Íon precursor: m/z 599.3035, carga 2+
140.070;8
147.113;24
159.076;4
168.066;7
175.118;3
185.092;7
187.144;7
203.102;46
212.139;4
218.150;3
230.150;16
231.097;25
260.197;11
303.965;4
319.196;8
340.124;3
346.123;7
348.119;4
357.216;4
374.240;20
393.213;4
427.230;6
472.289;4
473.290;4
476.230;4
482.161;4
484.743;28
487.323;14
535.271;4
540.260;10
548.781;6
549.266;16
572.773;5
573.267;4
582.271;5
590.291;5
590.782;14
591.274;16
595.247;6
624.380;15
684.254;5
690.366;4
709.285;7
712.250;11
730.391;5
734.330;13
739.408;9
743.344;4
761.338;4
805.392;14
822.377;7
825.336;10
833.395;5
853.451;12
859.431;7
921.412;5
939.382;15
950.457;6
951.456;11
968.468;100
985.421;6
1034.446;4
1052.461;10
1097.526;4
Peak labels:
  147.113 y1 +K
  218.150 y2 +A
  319.196 y3 +T
  690.366 y6 +EEI
  805.392 y7 +D
  548.781 y9(2+) +KY
  230.150 b2 +TK
  393.213 b3 +Y
  540.260 y9-NH3(2+)
  212.139 b2-H2O
Proposed peptide: TKYDEEITAK (secure)
Elemental formula: C52H84N12O20 | Calculated mass: 1196.5925 Da | Mass error: -0.0 ppm | Explained intensity: 14% | Protein match: Homeobox protein cut-like (CUX1, F1N693) | Residues: 227-236 | Species: Bos taurus | Measured neutral mass: 1196.592 Da

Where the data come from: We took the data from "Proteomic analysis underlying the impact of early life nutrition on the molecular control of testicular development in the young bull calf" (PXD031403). The biological source of the sample is Bos taurus. The sample: material: testes parenchyma. Protein cleavage by trypsin. The instrument was Q Exactive, and the fragmentation method was HCD.